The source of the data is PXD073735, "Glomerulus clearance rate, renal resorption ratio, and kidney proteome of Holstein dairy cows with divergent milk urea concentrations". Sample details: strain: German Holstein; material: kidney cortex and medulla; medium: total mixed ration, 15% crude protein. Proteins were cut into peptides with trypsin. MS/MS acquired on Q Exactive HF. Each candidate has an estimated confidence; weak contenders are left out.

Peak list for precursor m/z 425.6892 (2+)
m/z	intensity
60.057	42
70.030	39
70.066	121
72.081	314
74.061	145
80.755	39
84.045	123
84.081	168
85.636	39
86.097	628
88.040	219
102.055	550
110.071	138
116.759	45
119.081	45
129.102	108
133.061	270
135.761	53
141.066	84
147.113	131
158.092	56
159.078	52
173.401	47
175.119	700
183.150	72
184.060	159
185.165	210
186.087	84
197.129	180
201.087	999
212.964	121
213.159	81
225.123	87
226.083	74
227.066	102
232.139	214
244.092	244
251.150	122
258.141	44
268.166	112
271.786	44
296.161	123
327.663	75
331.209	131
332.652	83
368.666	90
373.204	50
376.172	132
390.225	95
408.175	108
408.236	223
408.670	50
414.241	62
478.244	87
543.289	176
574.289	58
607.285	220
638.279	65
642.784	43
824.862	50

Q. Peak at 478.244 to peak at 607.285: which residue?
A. It works out to 129.041, which fits glutamate (E) (residue mass 129.043).

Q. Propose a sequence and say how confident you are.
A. DQEM(ox)VGR
ID confidence: secure
Runners-up: none

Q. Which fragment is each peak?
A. V immonium 72.081, E-H2O immonium 84.045, a1 88.040, E immonium 102.055, y1-NH3 158.092, y1 175.119, b2-H2O 226.083, b2-NH3 227.066, y2 232.139, b2 244.092, y3 331.209, y4 478.244, y5-CH4SO 543.289, y5 607.285

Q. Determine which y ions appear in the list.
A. y1, y2, y3, y4 and y5.